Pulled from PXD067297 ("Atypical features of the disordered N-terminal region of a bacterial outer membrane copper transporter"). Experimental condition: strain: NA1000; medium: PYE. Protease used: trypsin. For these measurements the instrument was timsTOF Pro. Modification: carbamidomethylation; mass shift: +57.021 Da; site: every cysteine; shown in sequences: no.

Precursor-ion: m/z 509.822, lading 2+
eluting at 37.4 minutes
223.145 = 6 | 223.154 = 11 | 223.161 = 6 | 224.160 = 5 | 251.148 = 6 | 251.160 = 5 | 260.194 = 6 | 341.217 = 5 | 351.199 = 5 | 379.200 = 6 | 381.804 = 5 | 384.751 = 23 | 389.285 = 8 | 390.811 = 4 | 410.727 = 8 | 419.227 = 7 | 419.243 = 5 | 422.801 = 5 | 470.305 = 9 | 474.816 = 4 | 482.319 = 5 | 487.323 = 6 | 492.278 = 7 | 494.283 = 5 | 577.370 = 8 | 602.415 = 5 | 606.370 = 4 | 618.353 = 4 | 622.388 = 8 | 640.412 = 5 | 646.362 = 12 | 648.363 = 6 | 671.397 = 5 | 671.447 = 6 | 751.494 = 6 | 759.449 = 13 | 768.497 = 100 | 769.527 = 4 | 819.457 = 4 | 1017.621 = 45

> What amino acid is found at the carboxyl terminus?
It is lysine (K).

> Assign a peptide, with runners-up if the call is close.
HLPALNLLK
Confidence: near certain, 99%

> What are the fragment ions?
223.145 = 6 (none) | 223.154 = 11 (a2) | 223.161 = 6 (none) | 224.160 = 5 (none) | 251.148 = 6 (b2) | 251.160 = 5 (none) | 260.194 = 6 (y2) | 341.217 = 5 (internal LNL) | 351.199 = 5 (none) | 379.200 = 6 (none) | 381.804 = 5 (none) | 384.751 = 23 (y7(2+)) | 389.285 = 8 (none) | 390.811 = 4 (none) | 410.727 = 8 (none) | 419.227 = 7 (none) | 419.243 = 5 (b4) | 422.801 = 5 (none) | 470.305 = 9 (y4-17) | 474.816 = 4 (none) | 482.319 = 5 (none) | 487.323 = 6 (y4) | 492.278 = 7 (none) | 494.283 = 5 (none) | 577.370 = 8 (none) | 602.415 = 5 (none) | 606.370 = 4 (none) | 618.353 = 4 (none) | 622.388 = 8 (internal PALNLL) | 640.412 = 5 (none) | 646.362 = 12 (b6) | 648.363 = 6 (none) | 671.397 = 5 (none) | 671.447 = 6 (y6) | 751.494 = 6 (none) | 759.449 = 13 (b7) | 768.497 = 100 (y7) | 769.527 = 4 (none) | 819.457 = 4 (none) | 1017.621 = 45 (none)

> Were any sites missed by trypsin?
None.

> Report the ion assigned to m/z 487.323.
m/z 487.323 is y4: the last 4 residues (NLLK), charge 1+.